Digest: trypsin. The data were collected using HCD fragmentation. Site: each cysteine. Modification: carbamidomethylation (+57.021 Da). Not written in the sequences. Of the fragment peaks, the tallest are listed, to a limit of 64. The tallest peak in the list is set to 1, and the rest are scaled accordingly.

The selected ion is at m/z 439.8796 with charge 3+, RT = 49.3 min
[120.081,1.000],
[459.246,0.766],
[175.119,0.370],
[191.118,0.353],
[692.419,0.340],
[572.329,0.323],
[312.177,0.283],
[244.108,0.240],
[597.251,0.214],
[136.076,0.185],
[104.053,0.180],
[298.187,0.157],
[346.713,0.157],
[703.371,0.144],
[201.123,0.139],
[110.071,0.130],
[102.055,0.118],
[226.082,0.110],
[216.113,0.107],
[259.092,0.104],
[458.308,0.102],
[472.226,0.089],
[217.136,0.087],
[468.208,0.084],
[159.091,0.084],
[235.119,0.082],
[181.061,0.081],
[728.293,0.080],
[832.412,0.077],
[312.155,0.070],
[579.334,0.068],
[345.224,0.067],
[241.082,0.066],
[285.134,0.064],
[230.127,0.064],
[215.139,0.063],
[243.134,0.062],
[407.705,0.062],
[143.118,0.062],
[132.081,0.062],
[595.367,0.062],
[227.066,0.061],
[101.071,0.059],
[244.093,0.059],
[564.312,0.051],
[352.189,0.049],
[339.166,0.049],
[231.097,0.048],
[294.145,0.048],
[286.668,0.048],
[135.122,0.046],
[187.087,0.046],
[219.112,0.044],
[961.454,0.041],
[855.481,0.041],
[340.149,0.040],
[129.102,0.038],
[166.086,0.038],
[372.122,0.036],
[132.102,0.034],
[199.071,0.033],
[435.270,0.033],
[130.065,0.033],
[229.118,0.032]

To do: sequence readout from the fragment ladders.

The 3+ precursor ion, m/z 439.8796, has neutral mass 1316.617 Da.

y ions, from the C-terminus, starting at water plus a proton (19.018):
y1 175.119: +156.101 = R
y2 312.177: +137.058 = H
y3 459.246: +147.069 = F
y4 572.329: +113.083 = L/I
y5 703.371: +131.042 = M
y6 832.412: +129.041 = E
y7 961.454: +129.042 = E
Subtract the last y ion from the whole peptide (MH+): 356.17 = unidentified residues

From these steps alone: {356.17}EEMLFHR. L = Leu or Ile.

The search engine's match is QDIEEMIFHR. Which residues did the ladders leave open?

QDI weighs 356.170, for the gap of 356.17.
Whole peptide: calculated 1316.618 Da, measured 1316.617.

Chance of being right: 0.99
Peaks accounted for: {"175.119": "y1+", "312.177": "y2+", "459.246": "y3+", "230.127": "y3++", "572.329": "y4+", "286.668": "y4++", "703.371": "y5+", "352.189": "y5++", "832.412": "y6+", "961.454": "y7+", "244.093": "b2+", "407.705": "y6-H2O++", "472.226": "y7-H2O++", "226.082": "b2-H2O+", "227.066": "b2-NH3+", "339.166": "b3-H2O+", "340.149": "b3-NH3+", "468.208": "b4-H2O+", "597.251": "b5-H2O+", "728.293": "b6-H2O+", "101.071": "a1+", "201.123": "int(DI-CO)", "215.139": "int(IE-CO)", "229.118": "int(DI)", "231.097": "int(EE-CO)", "241.082": "int(EE-H2O)", "243.134": "int(IE)", "259.092": "int(EE)", "285.134": "int(FH)", "102.055": "imm. E", "104.053": "imm. M", "110.071": "imm. H", "120.081": "imm. F"}